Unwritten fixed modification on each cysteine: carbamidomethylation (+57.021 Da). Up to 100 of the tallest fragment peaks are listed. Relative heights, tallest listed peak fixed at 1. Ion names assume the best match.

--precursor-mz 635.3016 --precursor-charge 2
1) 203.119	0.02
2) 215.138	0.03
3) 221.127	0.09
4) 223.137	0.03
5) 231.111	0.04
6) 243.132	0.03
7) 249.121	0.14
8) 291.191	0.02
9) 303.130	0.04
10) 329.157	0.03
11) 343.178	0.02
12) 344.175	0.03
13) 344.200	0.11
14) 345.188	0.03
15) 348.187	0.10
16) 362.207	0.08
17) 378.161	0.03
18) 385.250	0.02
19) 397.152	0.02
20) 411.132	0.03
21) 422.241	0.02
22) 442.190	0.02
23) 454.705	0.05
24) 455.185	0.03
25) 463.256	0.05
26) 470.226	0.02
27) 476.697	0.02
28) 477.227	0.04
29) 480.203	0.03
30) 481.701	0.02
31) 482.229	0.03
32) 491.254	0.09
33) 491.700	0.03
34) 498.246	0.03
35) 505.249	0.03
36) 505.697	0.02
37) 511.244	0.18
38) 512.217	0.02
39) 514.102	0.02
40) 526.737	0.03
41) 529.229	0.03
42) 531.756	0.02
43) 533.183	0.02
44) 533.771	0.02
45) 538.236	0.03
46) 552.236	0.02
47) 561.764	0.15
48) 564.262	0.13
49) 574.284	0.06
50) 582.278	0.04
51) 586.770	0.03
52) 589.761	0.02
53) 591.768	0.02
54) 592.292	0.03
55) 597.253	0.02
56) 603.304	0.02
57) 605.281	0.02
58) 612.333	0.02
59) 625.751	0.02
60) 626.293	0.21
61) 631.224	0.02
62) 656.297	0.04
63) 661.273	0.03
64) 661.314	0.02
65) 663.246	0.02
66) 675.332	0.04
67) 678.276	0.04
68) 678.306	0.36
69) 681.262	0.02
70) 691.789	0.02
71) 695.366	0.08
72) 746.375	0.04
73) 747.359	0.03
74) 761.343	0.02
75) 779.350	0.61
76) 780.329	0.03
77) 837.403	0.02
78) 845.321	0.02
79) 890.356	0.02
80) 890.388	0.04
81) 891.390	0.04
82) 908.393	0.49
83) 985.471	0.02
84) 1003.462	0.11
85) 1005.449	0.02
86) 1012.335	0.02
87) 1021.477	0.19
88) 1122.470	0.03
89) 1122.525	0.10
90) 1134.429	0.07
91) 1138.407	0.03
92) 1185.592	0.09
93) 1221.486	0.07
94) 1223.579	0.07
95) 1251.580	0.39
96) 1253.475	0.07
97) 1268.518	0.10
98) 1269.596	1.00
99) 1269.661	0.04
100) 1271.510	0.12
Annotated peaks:
348.187,y3 +SNK
477.227,y4 +E
564.262,y5 +S
678.306,y6 +N
779.350,y7 +T
908.393,y8 +E
454.705,y8^2
1021.477,y9 +L
511.244,y9^2
1122.525,y10 +T
561.764,y10^2
249.121,b2 +FT
362.207,b3 +L
491.254,b4 +E
592.292,b5 +T
661.273,y6-NH3
761.343,y7-H2O
890.388,y8-H2O
1003.462,y9-H2O
231.111,b2-H2O
344.200,b3-H2O
574.284,b5-H2O
221.127,a2
463.256,a4
626.293,precursor-H2O^2
1269.596,precursor
215.138,internal TL
243.132,internal LE
303.130,internal TNS
891.390,y8-H2O+i
Putative peptide: FTLETNSESNK
Confidence: firm
Alternatives: none in contention
Calculated mass: 1268.5885 Da; Mass error: +0.1 ppm; Bonds covered: 8 of 10; Organism: Saccharomyces cerevisiae; Measured neutral mass: 1268.589 Da

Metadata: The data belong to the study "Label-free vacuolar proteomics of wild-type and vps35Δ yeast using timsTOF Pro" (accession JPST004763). The sample was taken from Saccharomyces cerevisiae. Sample conditions: strain: BY4741; material: isolated vacuoles; genotype: vps35 deletion; time: stationary phase. enzyme=trypsin. The instrument used was timsTOF Pro.